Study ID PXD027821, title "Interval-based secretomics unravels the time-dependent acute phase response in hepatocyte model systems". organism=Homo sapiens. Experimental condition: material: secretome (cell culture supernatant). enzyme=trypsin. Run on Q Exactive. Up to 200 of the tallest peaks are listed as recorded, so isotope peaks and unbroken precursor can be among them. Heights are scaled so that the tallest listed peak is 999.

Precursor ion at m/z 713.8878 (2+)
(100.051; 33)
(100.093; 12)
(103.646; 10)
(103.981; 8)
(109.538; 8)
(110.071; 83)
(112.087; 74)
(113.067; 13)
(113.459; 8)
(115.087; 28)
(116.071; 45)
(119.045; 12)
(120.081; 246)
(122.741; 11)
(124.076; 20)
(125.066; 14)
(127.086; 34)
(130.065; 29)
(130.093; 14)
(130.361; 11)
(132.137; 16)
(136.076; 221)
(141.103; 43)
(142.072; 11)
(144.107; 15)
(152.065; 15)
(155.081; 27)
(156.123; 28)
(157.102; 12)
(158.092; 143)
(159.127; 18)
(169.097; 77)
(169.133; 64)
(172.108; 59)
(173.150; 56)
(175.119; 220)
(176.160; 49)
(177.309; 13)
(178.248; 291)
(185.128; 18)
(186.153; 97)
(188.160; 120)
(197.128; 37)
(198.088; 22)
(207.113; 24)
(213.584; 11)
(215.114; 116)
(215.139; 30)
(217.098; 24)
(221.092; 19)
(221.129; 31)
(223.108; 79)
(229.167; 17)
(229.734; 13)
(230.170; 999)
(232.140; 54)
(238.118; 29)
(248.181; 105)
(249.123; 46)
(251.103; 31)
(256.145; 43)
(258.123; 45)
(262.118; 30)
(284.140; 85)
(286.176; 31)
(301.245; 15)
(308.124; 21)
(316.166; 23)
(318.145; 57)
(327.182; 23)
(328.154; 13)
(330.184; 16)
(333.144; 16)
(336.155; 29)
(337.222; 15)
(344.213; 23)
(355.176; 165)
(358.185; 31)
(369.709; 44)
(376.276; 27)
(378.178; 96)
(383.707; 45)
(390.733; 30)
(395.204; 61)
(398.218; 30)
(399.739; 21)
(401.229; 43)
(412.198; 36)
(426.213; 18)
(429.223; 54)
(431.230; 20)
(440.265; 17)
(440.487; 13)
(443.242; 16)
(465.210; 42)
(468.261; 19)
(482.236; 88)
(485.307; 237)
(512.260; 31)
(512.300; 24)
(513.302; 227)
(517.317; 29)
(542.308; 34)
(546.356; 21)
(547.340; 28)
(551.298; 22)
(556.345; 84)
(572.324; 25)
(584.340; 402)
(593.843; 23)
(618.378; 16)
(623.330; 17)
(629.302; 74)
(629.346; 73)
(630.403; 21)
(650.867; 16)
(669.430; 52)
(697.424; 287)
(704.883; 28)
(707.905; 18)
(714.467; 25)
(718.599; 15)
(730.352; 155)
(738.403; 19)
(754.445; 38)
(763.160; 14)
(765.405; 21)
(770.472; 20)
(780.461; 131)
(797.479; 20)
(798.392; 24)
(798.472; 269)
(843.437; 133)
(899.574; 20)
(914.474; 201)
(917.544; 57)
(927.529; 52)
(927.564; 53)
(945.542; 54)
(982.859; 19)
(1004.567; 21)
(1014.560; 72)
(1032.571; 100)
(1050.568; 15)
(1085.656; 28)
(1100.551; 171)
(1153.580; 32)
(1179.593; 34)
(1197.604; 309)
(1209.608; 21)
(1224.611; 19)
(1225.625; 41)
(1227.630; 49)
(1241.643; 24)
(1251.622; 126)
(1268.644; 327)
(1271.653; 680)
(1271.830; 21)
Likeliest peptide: (+229.16)-PWALTFSYGR (prob. 99%)
Chemical formula: C66[13C]4H100N15[15N]O16; Calculated mass: 1425.7608 Da; Error: +0.2 ppm; Intensity explained: 53%; Bonds covered: 9 of 9; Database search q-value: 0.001; Precursor neutral mass: 1425.761 Da; Order not fixed by the main ion series: none
Labelled peaks: 112.087 imm. R-NH3; 120.081 imm. F; 136.076 imm. Y; 158.092 y1-NH3; 175.119 y1; 185.128 int(AL); 197.128 int(LT-H2O); 215.114 y2-NH3; 215.139 int(LT); 221.092 int(YG); 221.129 int(TF-CO); 223.108 int(SY-CO); 230.170 tag ion; 232.140 y2; 249.123 int(TF); 251.103 int(SY); 258.123 int(WA); 286.176 int(ALT); 308.124 int(SYG); 318.145 int(TFS-H2O); 336.155 int(TFS); 378.178 y3-NH3; 395.204 y3; 465.210 y4-NH3; 482.236 y4; 485.307 a2; 513.302 b2; 556.345 a3; 584.340 b3; 629.302 y5; 669.430 a4; 697.424 b4; 704.883 prec-H2O++; 730.352 y6; 770.472 a5; 780.461 b5-H2O; 798.472 b5; 843.437 y7; 914.474 y8; 917.544 a6; 927.529 b6-H2O; 945.542 b6; 1014.560 b7-H2O; 1032.571 b7; 1100.551 y9